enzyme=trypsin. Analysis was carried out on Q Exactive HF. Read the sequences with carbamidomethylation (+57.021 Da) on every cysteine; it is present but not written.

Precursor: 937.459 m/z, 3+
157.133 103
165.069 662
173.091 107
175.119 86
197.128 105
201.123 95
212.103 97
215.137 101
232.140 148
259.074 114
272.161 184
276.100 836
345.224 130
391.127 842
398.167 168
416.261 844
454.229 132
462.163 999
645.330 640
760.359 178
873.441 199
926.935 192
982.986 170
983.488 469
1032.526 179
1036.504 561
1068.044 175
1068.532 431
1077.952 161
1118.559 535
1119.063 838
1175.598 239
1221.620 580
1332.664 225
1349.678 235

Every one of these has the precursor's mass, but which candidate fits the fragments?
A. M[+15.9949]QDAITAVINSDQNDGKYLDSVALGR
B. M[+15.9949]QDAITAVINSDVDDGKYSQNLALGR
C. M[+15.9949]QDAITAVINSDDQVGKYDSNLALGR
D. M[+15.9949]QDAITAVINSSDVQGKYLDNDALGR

D, namely M[+15.9949]QDAITAVINSSDVQGKYLDNDALGR.

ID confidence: 0.99
Assigned peaks:
- TA internal, 173.09
- y1, 175.12
- IT-H2O internal, 197.13
- b2-CH4SO, 212.10
- IT internal, 215.14
- y2, 232.14
- b2-NH3, 259.07
- TAV internal, 272.16
- b2, 276.10
- y3, 345.22
- b3, 391.13
- b4-CH4SO, 398.17
- y4, 416.26
- b4, 462.16
- y6, 645.33
- y7, 760.36
- y8, 873.44
- y18(2+), 982.99
- y19(2+), 1032.53
- y9, 1036.50
- y20(2+), 1068.04
- y21(2+), 1118.56
- y21(2+) isotope, 1119.06
- y11, 1221.62
- y12, 1349.68